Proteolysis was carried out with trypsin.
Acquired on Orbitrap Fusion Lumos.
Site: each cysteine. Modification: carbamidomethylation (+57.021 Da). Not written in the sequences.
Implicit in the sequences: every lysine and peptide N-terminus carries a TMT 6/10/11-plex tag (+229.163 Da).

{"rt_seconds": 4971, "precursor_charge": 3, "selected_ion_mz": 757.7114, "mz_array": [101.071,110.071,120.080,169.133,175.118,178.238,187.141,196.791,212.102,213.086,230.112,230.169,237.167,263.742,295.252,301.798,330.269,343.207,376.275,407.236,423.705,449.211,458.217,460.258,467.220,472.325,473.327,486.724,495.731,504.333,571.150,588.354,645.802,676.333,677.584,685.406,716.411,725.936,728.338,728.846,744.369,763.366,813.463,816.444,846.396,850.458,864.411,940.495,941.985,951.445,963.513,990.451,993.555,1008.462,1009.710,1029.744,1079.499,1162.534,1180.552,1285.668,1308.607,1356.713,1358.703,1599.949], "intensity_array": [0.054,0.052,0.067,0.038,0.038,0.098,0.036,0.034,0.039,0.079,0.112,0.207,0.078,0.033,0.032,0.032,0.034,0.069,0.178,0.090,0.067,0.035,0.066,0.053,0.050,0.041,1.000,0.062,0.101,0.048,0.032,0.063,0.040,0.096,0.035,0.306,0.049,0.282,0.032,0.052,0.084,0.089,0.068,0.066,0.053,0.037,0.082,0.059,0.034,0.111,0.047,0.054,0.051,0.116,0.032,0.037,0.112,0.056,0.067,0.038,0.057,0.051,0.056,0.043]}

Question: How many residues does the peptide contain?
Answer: 17 residues in total.

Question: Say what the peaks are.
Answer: 101.071 imm(Q) | 120.080 imm(F) | 212.102 internal TQ-H2O | 213.086 internal PD | 230.112 internal TQ | 230.169 tag ion | 237.167 y_2++ | 343.207 y_4++ | 376.275 y_1 | 460.258 b_2 | 473.327 y_2 | 588.354 y_3 | 676.333 b_4 | 685.406 y_4 | 763.366 b_5 | 816.444 y_5 | 846.396 b_6-H2O | 864.411 b_6 | 951.445 b_7 | 963.513 y_6 | 990.451 b_8-H2O | 1008.462 b_8 | 1079.499 b_9 | 1162.534 b_10-H2O | 1180.552 b_10 | 1308.607 b_11

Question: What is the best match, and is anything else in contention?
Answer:
1. TESESTSGATQFMPDPK (0.99)